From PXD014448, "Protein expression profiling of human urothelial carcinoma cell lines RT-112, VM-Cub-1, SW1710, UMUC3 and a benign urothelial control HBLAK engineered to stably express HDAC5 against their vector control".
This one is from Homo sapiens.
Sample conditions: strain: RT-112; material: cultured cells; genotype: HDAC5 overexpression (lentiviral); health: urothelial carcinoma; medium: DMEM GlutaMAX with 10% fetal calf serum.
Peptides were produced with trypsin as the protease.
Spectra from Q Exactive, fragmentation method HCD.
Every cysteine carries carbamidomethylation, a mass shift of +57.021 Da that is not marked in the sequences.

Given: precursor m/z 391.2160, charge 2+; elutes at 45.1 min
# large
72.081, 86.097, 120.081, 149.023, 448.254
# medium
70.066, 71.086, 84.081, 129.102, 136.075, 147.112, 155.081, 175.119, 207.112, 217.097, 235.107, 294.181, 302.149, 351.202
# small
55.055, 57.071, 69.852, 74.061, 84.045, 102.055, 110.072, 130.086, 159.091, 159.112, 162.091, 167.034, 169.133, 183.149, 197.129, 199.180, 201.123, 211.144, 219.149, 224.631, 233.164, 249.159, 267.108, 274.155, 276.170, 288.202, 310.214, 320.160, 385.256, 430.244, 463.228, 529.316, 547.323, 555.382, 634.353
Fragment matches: [(147.112, "y(1)"), (294.181, "y(2)"), (351.202, "y(3)"), (448.254, "y(4)"), (224.631, "y(4)++"), (547.323, "y(5)"), (634.353, "y(6)"), (235.107, "b(2)"), (129.102, "y(1)-H2O"), (130.086, "y(1)-NH3"), (276.170, "y(2)-H2O"), (430.244, "y(4)-H2O"), (217.097, "b(2)-H2O"), (207.112, "a(2)"), (155.081, "int PG"), (169.133, "int VP-CO"), (197.129, "int VP"), (302.149, "int PGF"), (70.066, "imm P"), (72.081, "imm V"), (84.081, "imm K-NH3"), (120.081, "imm F")]
Putative peptide: FSVPGFK [0.99]
PTMs: none
Molecular formula: C39H56N8O9
Theoretical neutral mass: 780.4170 Da
Mass error: +0.5 ppm
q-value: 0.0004
Organism: Homo sapiens
Order not shown by the fragments: none